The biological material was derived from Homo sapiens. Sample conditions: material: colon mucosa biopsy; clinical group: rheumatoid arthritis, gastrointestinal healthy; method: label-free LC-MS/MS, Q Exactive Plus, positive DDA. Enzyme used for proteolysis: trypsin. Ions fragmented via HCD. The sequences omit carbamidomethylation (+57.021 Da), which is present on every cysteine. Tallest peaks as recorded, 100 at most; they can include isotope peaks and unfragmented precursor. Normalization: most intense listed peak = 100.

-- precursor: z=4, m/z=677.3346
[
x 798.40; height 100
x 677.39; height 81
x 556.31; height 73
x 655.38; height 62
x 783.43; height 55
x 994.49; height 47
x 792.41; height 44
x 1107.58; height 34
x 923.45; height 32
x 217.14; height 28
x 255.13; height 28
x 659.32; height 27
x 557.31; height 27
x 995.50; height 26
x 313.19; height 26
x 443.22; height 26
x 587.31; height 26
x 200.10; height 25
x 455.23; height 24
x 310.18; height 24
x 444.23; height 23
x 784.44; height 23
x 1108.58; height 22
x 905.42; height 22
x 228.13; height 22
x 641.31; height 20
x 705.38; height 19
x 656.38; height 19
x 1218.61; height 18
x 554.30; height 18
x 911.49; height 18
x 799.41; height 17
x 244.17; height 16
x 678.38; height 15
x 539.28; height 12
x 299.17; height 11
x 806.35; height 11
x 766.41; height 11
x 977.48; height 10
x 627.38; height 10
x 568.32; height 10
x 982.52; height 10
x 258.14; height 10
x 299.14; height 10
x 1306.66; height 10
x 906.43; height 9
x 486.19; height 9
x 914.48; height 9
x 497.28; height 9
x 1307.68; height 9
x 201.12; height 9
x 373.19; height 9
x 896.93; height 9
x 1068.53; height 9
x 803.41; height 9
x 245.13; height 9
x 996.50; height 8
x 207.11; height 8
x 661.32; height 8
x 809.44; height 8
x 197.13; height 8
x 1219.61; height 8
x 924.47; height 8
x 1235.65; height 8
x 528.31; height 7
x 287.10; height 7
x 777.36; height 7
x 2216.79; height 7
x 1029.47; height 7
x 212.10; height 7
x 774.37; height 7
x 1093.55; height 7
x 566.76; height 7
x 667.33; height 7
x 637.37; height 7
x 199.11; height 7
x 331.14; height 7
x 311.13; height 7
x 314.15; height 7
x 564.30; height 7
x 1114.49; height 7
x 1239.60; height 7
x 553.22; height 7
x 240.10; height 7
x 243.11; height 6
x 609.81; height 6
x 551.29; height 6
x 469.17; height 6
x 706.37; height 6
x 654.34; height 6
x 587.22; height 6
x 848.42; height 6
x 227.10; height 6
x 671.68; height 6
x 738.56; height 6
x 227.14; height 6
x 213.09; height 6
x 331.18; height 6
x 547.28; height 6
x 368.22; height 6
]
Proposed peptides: {"KENALVQMADGNQAQLAMSHLNGHK as its M+1 isotope": "60%", "KENALVQMADGN(+0.98)QAQLAMSHLNGHK": "15%", "KENALVQMADGNQ(+0.98)AQLAMSHLNGHK": "10%"}
Fragment assignments for the first candidate: int(QA) 200.10, int(VQ) 228.13, int(NQ) 243.11, b(2)+ 258.14, int(DGN) 287.10, int(NAL) 299.17, int(AQL) 313.19, b(4)+ 443.22, int(QLAM) 444.23, y(4)+ 455.23, a(5)+ 528.31, b(5)-NH3+ 539.28, y(5)-NH3+ 551.29, b(5)+ 556.31, b(5)+ 13C 557.31, y(5)+ 568.32, y(11)-NH3++ 609.81, a(6)+ 627.38, b(6)-H2O+ 637.37, b(6)+ 655.38, b(6)+ 13C 656.38, y(6)+ 705.38, b(7)-NH3+ 766.41, b(7)+ 783.43, b(7)+ 13C 784.44, y(7)+ 792.41, y(15)++ 803.41, b(8)+ 914.48, y(8)+ 923.45, y(9)-NH3+ 977.48, y(9)+ 994.49, y(10)+ 1107.58, y(11)-NH3+ 1218.61, y(11)-NH3+ 13C 1219.61, y(11)+ 1235.65, y(12)+ 1306.66